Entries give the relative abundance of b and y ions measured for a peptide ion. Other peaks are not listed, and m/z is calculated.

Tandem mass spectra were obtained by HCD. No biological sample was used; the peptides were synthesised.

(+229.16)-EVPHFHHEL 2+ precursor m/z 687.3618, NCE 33
> x = 261.145, i = 0.020, ion = y2
> x = 346.700, i = 0.120, ion = b4^2+
> x = 359.213, i = 0.260, ion = b1
> x = 398.203, i = 1.000, ion = y3
> x = 420.234, i = 0.090, ion = b5^2+
> x = 458.281, i = 0.680, ion = b2
> x = 488.764, i = 0.460, ion = b6^2+
> x = 535.262, i = 0.340, ion = y4
> x = 555.334, i = 0.060, ion = b3
> x = 557.293, i = 0.650, ion = b7^2+
> x = 621.815, i = 0.920, ion = b8^2+
> x = 682.331, i = 0.120, ion = y5
> x = 692.393, i = 0.530, ion = b4
> x = 819.390, i = 0.030, ion = y6
> x = 839.461, i = 0.570, ion = b5
> x = 916.442, i = 0.160, ion = y7
> x = 976.520, i = 0.470, ion = b6
> x = 1015.511, i = 0.040, ion = y8

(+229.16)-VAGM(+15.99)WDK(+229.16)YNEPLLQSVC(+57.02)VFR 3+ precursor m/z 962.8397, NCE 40
> x = 175.119, i = 0.340, ion = y1
> x = 322.187, i = 0.090, ion = y2
> x = 329.239, i = 0.580, ion = b1
> x = 400.276, i = 0.270, ion = b2
> x = 421.256, i = 0.060, ion = y3
> x = 457.297, i = 0.270, ion = b3
> x = 581.286, i = 0.110, ion = y4
> x = 604.333, i = 0.050, ion = b4
> x = 631.852, i = 0.030, ion = b7^2+
> x = 680.355, i = 0.100, ion = y5
> x = 713.384, i = 0.040, ion = b8^2+
> x = 767.387, i = 0.180, ion = y6
> x = 834.926, i = 0.080, ion = b10^2+
> x = 895.445, i = 0.200, ion = y7
> x = 905.439, i = 0.060, ion = b6
> x = 939.995, i = 0.050, ion = b12^2+
> x = 991.540, i = 0.320, ion = y14^2+
> x = 996.537, i = 0.030, ion = b13^2+
> x = 1008.530, i = 0.230, ion = y8
> x = 1049.054, i = 0.040, ion = y15^2+
> x = 1121.614, i = 0.100, ion = y9
> x = 1142.093, i = 0.050, ion = y16^2+
> x = 1218.666, i = 1.000, ion = y10
> x = 1347.709, i = 0.130, ion = y11
> x = 1461.752, i = 0.170, ion = y12
> x = 1624.815, i = 0.070, ion = y13

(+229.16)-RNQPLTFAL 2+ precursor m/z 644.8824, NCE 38
> x = 132.102, i = 0.140, ion = y1
> x = 203.139, i = 0.220, ion = y2
> x = 350.207, i = 0.030, ion = y3
> x = 363.216, i = 0.220, ion = b4^2+
> x = 386.271, i = 0.050, ion = b1
> x = 419.758, i = 0.460, ion = b5^2+
> x = 470.282, i = 1.000, ion = b6^2+
> x = 500.314, i = 0.090, ion = b2
> x = 543.817, i = 0.760, ion = b7^2+
> x = 579.335, i = 0.470, ion = b8^2+
> x = 628.373, i = 0.130, ion = b3
> x = 661.392, i = 0.030, ion = y6
> x = 725.426, i = 0.020, ion = b4
> x = 838.510, i = 0.080, ion = b5
> x = 939.557, i = 0.130, ion = b6
> x = 1086.626, i = 0.050, ion = b7
> x = 1157.663, i = 0.020, ion = b8

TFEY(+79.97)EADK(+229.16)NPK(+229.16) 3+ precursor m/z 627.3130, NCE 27
> x = 237.168, i = 0.080, ion = y2^2+
> x = 249.123, i = 0.290, ion = b2
> x = 294.189, i = 0.010, ion = y3^2+
> x = 376.276, i = 0.080, ion = y1
> x = 378.166, i = 0.120, ion = b3
> x = 472.818, i = 0.220, ion = y4^2+
> x = 473.328, i = 1.000, ion = y2
> x = 530.332, i = 0.230, ion = y5^2+
> x = 565.850, i = 0.310, ion = y6^2+
> x = 587.371, i = 0.220, ion = y3
> x = 621.196, i = 0.110, ion = b4
> x = 630.372, i = 0.340, ion = y7^2+
> x = 647.284, i = 0.200, ion = b8^2+
> x = 704.305, i = 0.240, ion = b9^2+
> x = 750.238, i = 0.050, ion = b5
> x = 751.886, i = 0.430, ion = y8^2+
> x = 816.408, i = 0.570, ion = y9^2+
> x = 821.275, i = 0.030, ion = b6
> x = 889.942, i = 0.020, ion = y10^2+
> x = 936.302, i = 0.040, ion = b7

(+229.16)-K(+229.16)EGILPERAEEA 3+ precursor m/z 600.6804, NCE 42
> x = 219.098, i = 0.020, ion = y2
> x = 294.218, i = 0.130, ion = b1^2+
> x = 358.739, i = 0.310, ion = b2^2+
> x = 387.250, i = 0.650, ion = b3^2+
> x = 443.792, i = 0.860, ion = b4^2+
> x = 500.334, i = 1.000, ion = b5^2+
> x = 548.860, i = 0.050, ion = b6^2+
> x = 575.278, i = 0.200, ion = y5
> x = 587.428, i = 0.060, ion = b1
> x = 613.381, i = 0.270, ion = b7^2+
> x = 704.321, i = 0.050, ion = y6
> x = 716.471, i = 0.050, ion = b2
> x = 773.492, i = 0.120, ion = b3
> x = 801.374, i = 0.500, ion = y7
> x = 886.576, i = 0.160, ion = b4
> x = 914.458, i = 0.150, ion = y8
> x = 999.660, i = 0.160, ion = b5
> x = 1027.542, i = 0.030, ion = y9
> x = 1084.563, i = 0.210, ion = y10
> x = 1213.606, i = 0.130, ion = y11

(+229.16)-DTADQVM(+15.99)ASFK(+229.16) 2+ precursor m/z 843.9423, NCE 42
> x = 345.197, i = 0.450, ion = b1
> x = 376.276, i = 0.320, ion = y1
> x = 446.245, i = 0.240, ion = b2
> x = 517.282, i = 0.170, ion = b3
> x = 523.344, i = 0.220, ion = y2
> x = 610.376, i = 0.200, ion = y3
> x = 632.309, i = 1.000, ion = b4
> x = 681.413, i = 0.170, ion = y4
> x = 760.367, i = 0.460, ion = b5
> x = 859.436, i = 0.160, ion = b6
> x = 1006.471, i = 0.010, ion = b7

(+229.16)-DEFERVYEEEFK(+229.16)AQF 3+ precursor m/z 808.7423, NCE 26
> x = 345.197, i = 0.333, ion = b1
> x = 453.730, i = 0.333, ion = b5^2+
> x = 474.240, i = 0.333, ion = b2
> x = 649.317, i = 1.000, ion = b8^2+
> x = 713.838, i = 1.000, ion = b9^2+
> x = 750.351, i = 0.333, ion = b4
> x = 778.359, i = 1.000, ion = b10^2+
> x = 837.938, i = 0.667, ion = y11^2+
> x = 869.508, i = 0.667, ion = y5
> x = 975.994, i = 0.333, ion = y13^2+
> x = 1040.515, i = 0.333, ion = y14^2+

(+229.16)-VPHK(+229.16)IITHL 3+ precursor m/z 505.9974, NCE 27
> x = 132.102, i = 0.060, ion = y1
> x = 269.161, i = 0.500, ion = y2
> x = 329.239, i = 0.240, ion = b1
> x = 370.208, i = 0.370, ion = y3
> x = 460.808, i = 0.180, ion = b4^2+
> x = 517.350, i = 0.440, ion = b5^2+
> x = 573.892, i = 1.000, ion = b6^2+
> x = 594.377, i = 0.230, ion = y8^2+
> x = 596.377, i = 0.050, ion = y5
> x = 624.416, i = 0.980, ion = b7^2+
> x = 692.945, i = 0.080, ion = b8^2+

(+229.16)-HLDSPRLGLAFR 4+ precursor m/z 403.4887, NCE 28
> x = 175.119, i = 0.110, ion = y1
> x = 184.118, i = 0.190, ion = b1^2+
> x = 197.116, i = 0.020, ion = y3^2+
> x = 240.660, i = 0.020, ion = b2^2+
> x = 298.174, i = 0.380, ion = b3^2+
> x = 310.527, i = 0.020, ion = y8^3+
> x = 312.514, i = 0.030, ion = b6^3+
> x = 322.187, i = 0.080, ion = y2
> x = 341.690, i = 0.080, ion = b4^2+
> x = 367.229, i = 0.880, ion = b1
> x = 369.215, i = 0.050, ion = b8^3+
> x = 393.224, i = 0.180, ion = y3
> x = 406.910, i = 0.020, ion = b9^3+
> x = 415.575, i = 0.010, ion = y11^3+
> x = 416.761, i = 0.020, ion = y7^2+
> x = 465.288, i = 0.390, ion = y8^2+
> x = 480.313, i = 0.040, ion = b2
> x = 506.309, i = 0.030, ion = y4
> x = 508.804, i = 0.920, ion = y9^2+
> x = 553.319, i = 0.130, ion = b8^2+
> x = 563.330, i = 0.060, ion = y5
> x = 566.317, i = 1.000, ion = y10^2+
> x = 595.340, i = 0.040, ion = b3
> x = 609.861, i = 0.070, ion = b9^2+
> x = 622.859, i = 0.140, ion = y11^2+
> x = 645.380, i = 0.050, ion = b10^2+
> x = 676.414, i = 0.030, ion = y6
> x = 682.372, i = 0.020, ion = b4

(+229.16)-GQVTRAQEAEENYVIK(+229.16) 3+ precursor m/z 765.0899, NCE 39
> x = 287.192, i = 0.180, ion = b1
> x = 376.276, i = 1.000, ion = y1
> x = 386.237, i = 0.100, ion = b5^2+
> x = 415.250, i = 0.480, ion = b2
> x = 421.756, i = 0.020, ion = b6^2+
> x = 485.785, i = 0.070, ion = b7^2+
> x = 489.360, i = 0.700, ion = y2
> x = 514.319, i = 0.500, ion = b3
> x = 550.307, i = 0.230, ion = b8^2+
> x = 585.825, i = 0.110, ion = b9^2+
> x = 588.428, i = 0.260, ion = y3
> x = 615.366, i = 0.260, ion = b4
> x = 650.346, i = 0.320, ion = b10^2+
> x = 714.868, i = 0.390, ion = b11^2+
> x = 751.492, i = 0.100, ion = y4
> x = 771.467, i = 0.040, ion = b5
> x = 771.889, i = 0.710, ion = b12^2+
> x = 842.505, i = 0.070, ion = b6
> x = 853.421, i = 0.130, ion = b13^2+
> x = 865.534, i = 0.050, ion = y5
> x = 902.955, i = 0.040, ion = b14^2+
> x = 970.563, i = 0.030, ion = b7
> x = 994.577, i = 0.040, ion = y6
> x = 1099.606, i = 0.080, ion = b8
> x = 1123.620, i = 0.020, ion = y7
> x = 1170.643, i = 0.030, ion = b9
> x = 1194.657, i = 0.030, ion = y8
> x = 1299.685, i = 0.070, ion = b10
> x = 1428.728, i = 0.060, ion = b11
> x = 1542.771, i = 0.080, ion = b12
> x = 1705.834, i = 0.010, ion = b13

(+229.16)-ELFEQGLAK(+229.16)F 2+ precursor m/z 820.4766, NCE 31
> x = 359.213, i = 0.560, ion = b1
> x = 472.297, i = 0.630, ion = b2
> x = 523.344, i = 0.320, ion = y2
> x = 594.381, i = 0.400, ion = y3
> x = 619.365, i = 0.350, ion = b3
> x = 707.465, i = 0.130, ion = y4
> x = 737.937, i = 1.000, ion = b9^2+
> x = 748.408, i = 0.580, ion = b4
> x = 764.487, i = 0.540, ion = y5
> x = 876.466, i = 0.450, ion = b5
> x = 892.545, i = 0.400, ion = y6
> x = 933.488, i = 0.300, ion = b6
> x = 1021.588, i = 0.450, ion = y7
> x = 1046.572, i = 0.310, ion = b7
> x = 1117.609, i = 0.330, ion = b8
> x = 1168.656, i = 0.520, ion = y8
> x = 1281.740, i = 0.410, ion = y9

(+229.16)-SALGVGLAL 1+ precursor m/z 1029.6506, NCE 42
> x = 132.102, i = 0.010, ion = y1
> x = 203.139, i = 0.030, ion = y2
> x = 317.202, i = 0.710, ion = b1
> x = 388.239, i = 1.000, ion = b2
> x = 501.323, i = 0.530, ion = b3
> x = 558.345, i = 0.930, ion = b4
> x = 657.413, i = 0.190, ion = b5
> x = 714.435, i = 0.280, ion = b6
> x = 827.519, i = 0.040, ion = b7

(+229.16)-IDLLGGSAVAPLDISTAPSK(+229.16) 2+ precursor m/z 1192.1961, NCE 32
> x = 343.254, i = 0.120, ion = b1
> x = 376.276, i = 0.120, ion = y1
> x = 458.281, i = 0.380, ion = b2
> x = 463.308, i = 0.020, ion = y2
> x = 560.361, i = 1.000, ion = y3
> x = 571.365, i = 0.250, ion = b3
> x = 631.398, i = 0.210, ion = y4
> x = 684.449, i = 0.300, ion = b4
> x = 732.445, i = 0.110, ion = y5
> x = 741.471, i = 0.120, ion = b5
> x = 798.492, i = 0.090, ion = b6
> x = 819.477, i = 0.190, ion = y6
> x = 885.524, i = 0.120, ion = b7
> x = 932.561, i = 0.210, ion = y7
> x = 956.561, i = 0.190, ion = b8
> x = 1047.588, i = 0.050, ion = y8
> x = 1055.630, i = 0.370, ion = b9
> x = 1126.667, i = 0.420, ion = b10
> x = 1160.672, i = 0.020, ion = y9
> x = 1257.725, i = 0.270, ion = y10
> x = 1328.762, i = 0.150, ion = y11
> x = 1336.804, i = 0.020, ion = b12
> x = 1427.831, i = 0.040, ion = y12
> x = 1451.831, i = 0.070, ion = b13
> x = 1498.868, i = 0.020, ion = y13
> x = 1564.915, i = 0.030, ion = b14
> x = 1585.900, i = 0.010, ion = y14
> x = 1642.921, i = 0.010, ion = y15
> x = 1699.943, i = 0.030, ion = y16
> x = 1824.032, i = 0.020, ion = b17